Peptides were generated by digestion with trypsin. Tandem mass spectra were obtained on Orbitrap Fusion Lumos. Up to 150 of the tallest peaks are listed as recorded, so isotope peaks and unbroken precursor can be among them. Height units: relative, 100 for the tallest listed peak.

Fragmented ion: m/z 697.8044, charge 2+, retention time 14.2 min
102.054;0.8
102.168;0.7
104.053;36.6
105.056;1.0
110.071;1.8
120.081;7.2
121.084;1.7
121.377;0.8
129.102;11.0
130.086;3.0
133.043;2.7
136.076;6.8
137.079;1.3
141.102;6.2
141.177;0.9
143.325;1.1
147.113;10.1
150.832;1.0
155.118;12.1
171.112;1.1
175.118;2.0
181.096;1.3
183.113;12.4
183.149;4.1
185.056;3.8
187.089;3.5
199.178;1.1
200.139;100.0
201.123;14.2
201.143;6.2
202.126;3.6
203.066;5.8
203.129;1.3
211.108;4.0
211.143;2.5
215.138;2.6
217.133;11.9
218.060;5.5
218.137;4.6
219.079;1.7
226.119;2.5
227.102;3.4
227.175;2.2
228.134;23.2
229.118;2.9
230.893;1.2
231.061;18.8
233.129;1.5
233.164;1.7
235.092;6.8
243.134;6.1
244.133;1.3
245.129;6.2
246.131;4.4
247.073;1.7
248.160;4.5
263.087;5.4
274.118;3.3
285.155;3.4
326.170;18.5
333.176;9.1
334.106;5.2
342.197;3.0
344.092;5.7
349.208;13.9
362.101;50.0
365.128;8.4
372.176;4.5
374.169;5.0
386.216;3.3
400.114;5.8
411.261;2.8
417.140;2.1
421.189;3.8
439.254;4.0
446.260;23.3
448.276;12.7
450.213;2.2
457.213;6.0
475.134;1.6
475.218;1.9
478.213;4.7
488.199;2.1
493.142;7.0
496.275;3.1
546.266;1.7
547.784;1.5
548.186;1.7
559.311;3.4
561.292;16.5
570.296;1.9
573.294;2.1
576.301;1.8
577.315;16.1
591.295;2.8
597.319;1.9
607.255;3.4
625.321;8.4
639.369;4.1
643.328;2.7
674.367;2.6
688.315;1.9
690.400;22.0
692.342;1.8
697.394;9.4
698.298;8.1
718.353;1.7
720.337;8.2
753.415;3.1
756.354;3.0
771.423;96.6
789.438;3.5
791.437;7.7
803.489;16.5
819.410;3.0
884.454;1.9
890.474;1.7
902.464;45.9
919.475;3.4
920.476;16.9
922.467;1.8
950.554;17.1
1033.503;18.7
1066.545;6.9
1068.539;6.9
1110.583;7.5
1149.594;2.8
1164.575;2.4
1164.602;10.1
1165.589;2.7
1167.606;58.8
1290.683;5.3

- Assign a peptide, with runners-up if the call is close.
  DDMMMPIDLGEK
Confidence in the match: 0.99

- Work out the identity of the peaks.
  y1 (147.113) | y3 (333.176) | y4 (446.260) | y5 (561.292) | y6 (674.367) | y7 (771.423) | y7²⁺ (386.216) | y8 (902.464) | y9 (1033.503) | b2 (231.061) | b3 (362.101) | b4 (493.142) | y1-H2O (129.102) | y1-NH3 (130.086) | y7-H2O (753.415) | y8-H2O (884.454) | b3-H2O (344.092) | b4-H2O (475.134) | a2 (203.066) | a3 (334.106) | internal-PID (326.170) | internal-PIDL (439.254) | internal-MPID (457.213) | internal-PIDLG (496.275) | internal-PIDLGE (625.321) | immonium E (102.054) | immonium M (104.053) | immonium M M+1 (105.056)

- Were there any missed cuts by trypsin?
  It has none.

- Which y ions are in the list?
  y1, y3, y4, y5, y6, y7, y8 and y9.